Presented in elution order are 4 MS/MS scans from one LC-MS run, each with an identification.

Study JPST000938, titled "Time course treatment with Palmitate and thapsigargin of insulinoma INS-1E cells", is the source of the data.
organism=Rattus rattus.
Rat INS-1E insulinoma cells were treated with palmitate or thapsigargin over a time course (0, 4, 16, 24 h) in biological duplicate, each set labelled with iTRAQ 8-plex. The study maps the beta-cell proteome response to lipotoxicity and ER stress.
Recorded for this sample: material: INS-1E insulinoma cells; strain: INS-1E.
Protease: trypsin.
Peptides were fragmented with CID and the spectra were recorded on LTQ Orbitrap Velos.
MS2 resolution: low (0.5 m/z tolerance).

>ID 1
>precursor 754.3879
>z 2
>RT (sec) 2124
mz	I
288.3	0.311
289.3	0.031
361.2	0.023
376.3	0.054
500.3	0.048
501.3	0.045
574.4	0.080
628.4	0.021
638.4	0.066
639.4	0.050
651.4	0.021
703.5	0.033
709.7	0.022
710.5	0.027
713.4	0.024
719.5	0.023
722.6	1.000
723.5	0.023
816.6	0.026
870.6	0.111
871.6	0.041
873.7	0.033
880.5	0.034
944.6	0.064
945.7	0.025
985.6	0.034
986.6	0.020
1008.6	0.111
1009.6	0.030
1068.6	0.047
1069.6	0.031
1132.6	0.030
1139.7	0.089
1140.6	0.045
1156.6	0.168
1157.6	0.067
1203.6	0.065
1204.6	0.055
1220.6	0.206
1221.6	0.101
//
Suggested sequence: (itraq8)-AM(ox)DEIQPDLR - 99%
Calculated mass: 1506.7655 Da | Explained intensity: 40% | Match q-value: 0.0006 | Stretches of unproven order: E4-I5, P7-D8, L9-R10
Annotation:
288.3  y2 +LR
500.3  y4 +PD
628.4  y5 +Q
870.6  y7 +EI
985.6  y8 +D
1132.6  y9 +M(ox)
376.3  b1 +(itraq8)-A
638.4  b3 +M(ox)D
880.5  b5 +EI
1008.6  b6 +Q
1220.6  b8 +PD
1203.6  b8-NH3
871.6  y7 isotope
986.6  y8 isotope
1009.6  b6 isotope
1204.6  b8-NH3 isotope
1221.6  b8 isotope

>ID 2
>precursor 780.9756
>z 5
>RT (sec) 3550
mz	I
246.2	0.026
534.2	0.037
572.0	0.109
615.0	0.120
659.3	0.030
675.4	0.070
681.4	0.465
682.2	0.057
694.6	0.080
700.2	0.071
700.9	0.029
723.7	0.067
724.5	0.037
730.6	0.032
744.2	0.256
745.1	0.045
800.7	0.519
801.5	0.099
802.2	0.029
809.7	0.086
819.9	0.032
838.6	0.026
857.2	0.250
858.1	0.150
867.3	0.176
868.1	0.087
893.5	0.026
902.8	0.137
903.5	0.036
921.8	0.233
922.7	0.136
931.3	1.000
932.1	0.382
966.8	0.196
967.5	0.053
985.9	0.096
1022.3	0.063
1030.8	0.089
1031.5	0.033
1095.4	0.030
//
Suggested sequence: (itraq8)-FLSEHPGGEEVLLEQAGADATESFEDVGHSPDAR - 90%
Calculated mass: 3899.8393 Da | Explained intensity: 68% | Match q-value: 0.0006 | Stretches of unproven order: F1-E10, A20-D26, V27-D32, A33-R34
Annotation:
246.2  y2 +AR
838.6  y8
809.7  y15++
867.3  y16++ +D
902.8  y17++ +A
931.3  y18++ +G
966.8  y19++ +A
1030.8  y20++ +Q
1095.4  y21++ +E
730.6  y21+++
694.6  b10++
744.2  b11++ +V
800.7  b12++ +L
857.2  b13++ +L
985.9  b15++ +EQ
893.5  y17-H2O++
681.4  y20-H2O+++
921.8  b14++ or y18-H2O++

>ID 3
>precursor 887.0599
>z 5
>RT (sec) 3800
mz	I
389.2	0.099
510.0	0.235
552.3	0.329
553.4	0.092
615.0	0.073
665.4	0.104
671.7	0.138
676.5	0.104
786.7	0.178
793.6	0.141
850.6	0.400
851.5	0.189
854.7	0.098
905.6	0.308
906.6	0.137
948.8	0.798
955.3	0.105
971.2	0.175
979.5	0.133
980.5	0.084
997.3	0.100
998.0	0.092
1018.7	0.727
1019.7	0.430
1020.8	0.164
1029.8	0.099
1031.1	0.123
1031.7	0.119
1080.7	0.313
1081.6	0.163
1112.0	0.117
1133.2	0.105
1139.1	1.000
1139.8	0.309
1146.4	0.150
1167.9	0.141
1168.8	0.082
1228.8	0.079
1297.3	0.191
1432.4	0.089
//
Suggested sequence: (itraq8)-NGSITQIPILTM(ox)PNDDITHPIPDLTGYITEGQIYVDR - 90%
Calculated mass: 4430.2622 Da | Explained intensity: 65% | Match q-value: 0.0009 | Stretches of unproven order: N1-I4, T5-Q6, P8-I9, M12-I28, V35-R37
Annotation:
389.2  y3 +VDR
552.3  y4 +Y
665.4  y5 +I
793.6  y6 +Q
850.6  y7 +G
979.5  y8 +E
1080.7  y9 +T
997.3  y26+++
1031.1  y27+++ +T
1139.1  y30+++ +PIL
676.5  b4
905.6  b6 +TQ
1018.7  b7 +I
510.0  b7++
1228.8  b9 +PI
615.0  b9++
671.7  b10++ +L
553.4  y4 isotope
851.5  y7 isotope
906.6  b6 isotope
980.5  y8 isotope
1019.7  b7 isotope
1081.6  y9 isotope

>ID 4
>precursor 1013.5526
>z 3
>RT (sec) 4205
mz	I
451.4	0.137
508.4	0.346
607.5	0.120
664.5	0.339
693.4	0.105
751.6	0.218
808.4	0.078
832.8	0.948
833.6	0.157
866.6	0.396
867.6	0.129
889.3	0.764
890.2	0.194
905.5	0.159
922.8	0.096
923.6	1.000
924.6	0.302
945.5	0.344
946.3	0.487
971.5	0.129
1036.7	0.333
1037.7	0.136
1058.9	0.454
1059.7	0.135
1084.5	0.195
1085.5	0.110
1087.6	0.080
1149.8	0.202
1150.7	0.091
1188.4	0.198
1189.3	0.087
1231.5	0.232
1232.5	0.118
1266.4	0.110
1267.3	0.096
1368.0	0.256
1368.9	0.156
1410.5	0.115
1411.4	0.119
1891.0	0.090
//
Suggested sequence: (ac)-M(ox)NPEYDYLFK(itraq8)LLLIGDSGVGK(itraq8) - 99%
Calculated mass: 3037.6296 Da | Explained intensity: 77% | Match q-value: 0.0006 | Stretches of unproven order: M1-Y5
Annotation:
451.4  y1 +K(itraq8)
508.4  y2 +G
607.5  y3 +V
664.5  y4 +G
751.6  y5 +S
866.6  y6 +D
923.6  y7 +G
1036.7  y8 +I
1149.8  y9 +L
693.4  b5
808.4  b6 +D
971.5  b7 +Y
1084.5  b8 +L
1231.5  b9 +F
832.8  b10++ +K(itraq8)
889.3  b11++ +L
945.5  b12++ +L
1058.9  b14++ +LI
1188.4  b17++ +GDS
1266.4  b19++ +GV
867.6  y6 isotope
924.6  y7 isotope
1037.7  y8 isotope
1085.5  b8 isotope
1150.7  y9 isotope
1232.5  b9 isotope